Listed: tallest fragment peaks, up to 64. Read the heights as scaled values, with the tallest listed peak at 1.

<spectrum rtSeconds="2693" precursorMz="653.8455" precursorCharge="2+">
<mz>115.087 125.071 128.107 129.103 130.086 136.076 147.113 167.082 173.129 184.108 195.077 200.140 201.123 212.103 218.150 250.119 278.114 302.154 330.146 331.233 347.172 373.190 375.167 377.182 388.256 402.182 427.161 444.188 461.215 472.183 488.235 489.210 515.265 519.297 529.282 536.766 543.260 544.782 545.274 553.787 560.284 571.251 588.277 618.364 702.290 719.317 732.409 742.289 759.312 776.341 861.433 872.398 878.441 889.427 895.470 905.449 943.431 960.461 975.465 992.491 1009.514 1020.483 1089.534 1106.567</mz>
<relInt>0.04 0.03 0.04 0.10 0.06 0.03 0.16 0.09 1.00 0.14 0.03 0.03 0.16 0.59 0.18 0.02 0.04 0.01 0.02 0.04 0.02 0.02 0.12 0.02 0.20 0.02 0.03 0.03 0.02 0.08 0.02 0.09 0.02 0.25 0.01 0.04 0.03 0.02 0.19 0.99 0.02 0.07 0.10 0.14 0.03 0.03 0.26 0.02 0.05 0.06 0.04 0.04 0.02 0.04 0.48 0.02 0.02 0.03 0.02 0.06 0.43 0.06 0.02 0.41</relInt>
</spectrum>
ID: SIPNYNVMGLAK (firm)
Mods: none | Theoretical neutral mass: 1305.6751 Da | Precursor mass error: +1.0 ppm | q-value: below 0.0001 | Measured neutral mass: 1305.676 Da | Residues whose order the peaks leave open: S1-I2
Interpreted peaks:
y1 147.113
y2 218.150
y3 331.233
y4 388.256
y5 519.297
y6 618.364
y7 732.409
y8 895.470
y9 1009.514
y10 1106.567
y10++ 553.787
b2 201.123
b10 1089.534
y1-H2O 129.103
y1-NH3 130.086
y2-H2O 200.140
y8-NH3 878.441
y9-NH3 992.491
y10-NH3++ 545.274
a2 173.129
internal PN-CO 184.108
internal PN 212.103
internal NY-CO 250.119
internal NY 278.114
internal MGL 302.154
internal MGLA 373.190
internal PNY 375.167
internal YNV 377.182
internal NVMG 402.182
internal PNYN 489.210
internal PNYNV 588.277
internal PNYNVM 719.317
imm. Y 136.076

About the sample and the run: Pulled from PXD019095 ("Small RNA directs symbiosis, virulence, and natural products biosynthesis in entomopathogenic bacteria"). Taxonomy: Photorhabdus laumondii. The study examines how the Hfq-dependent small RNA ArcZ controls specialized metabolite production in entomopathogenic bacteria by base-pairing with the mRNA of the repressor HexA. Label-free proteomics of bacterial cell pellets was used alongside transcriptomics to describe the regulon. Proteins were proteolysed with trypsin. Note that the instrument was Q Exactive.